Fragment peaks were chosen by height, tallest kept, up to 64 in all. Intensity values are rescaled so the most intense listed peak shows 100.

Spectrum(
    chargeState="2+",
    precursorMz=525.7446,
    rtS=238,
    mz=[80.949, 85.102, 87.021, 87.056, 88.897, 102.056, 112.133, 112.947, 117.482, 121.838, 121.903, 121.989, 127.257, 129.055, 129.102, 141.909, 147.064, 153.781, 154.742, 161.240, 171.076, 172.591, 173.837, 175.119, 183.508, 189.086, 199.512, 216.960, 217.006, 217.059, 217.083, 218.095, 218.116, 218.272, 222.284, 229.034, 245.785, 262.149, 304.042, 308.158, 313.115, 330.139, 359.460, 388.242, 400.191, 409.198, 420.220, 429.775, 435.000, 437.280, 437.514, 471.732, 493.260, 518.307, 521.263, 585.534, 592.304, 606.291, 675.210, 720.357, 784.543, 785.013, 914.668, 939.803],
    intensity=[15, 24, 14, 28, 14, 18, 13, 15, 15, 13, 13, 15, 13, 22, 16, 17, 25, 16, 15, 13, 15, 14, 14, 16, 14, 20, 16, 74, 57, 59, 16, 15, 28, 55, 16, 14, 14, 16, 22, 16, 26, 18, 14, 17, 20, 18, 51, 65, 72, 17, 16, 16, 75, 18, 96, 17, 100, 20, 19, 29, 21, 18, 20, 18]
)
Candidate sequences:
1) ESNQATGTSR (prob. 99%)
Monoisotopic mass: 1049.4738 Da
Backbone bonds with an ion: 7 of 9
Protein: F-box DNA helicase 1 (FBH1, Q8NFZ0)
Position in protein: 130-139
Organism: Homo sapiens
Peak assignments: {"87.056": "N immonium", "102.056": "a1", "175.119": "y1", "189.086": "a2", "217.083": "b2", "262.149": "y2", "313.115": "b3-H2O", "330.139": "int SNQ", "409.198": "y8-NH3++", "420.220": "y4", "521.263": "y5", "592.304": "y6", "720.357": "y7"}

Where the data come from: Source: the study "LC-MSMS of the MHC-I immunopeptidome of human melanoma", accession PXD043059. The biological source of the sample is Homo sapiens. The sample: extract: MHC class I immunoprecipitated peptides. No protease step here; the peptides were measured undigested. The peptides were measured on orbitrap.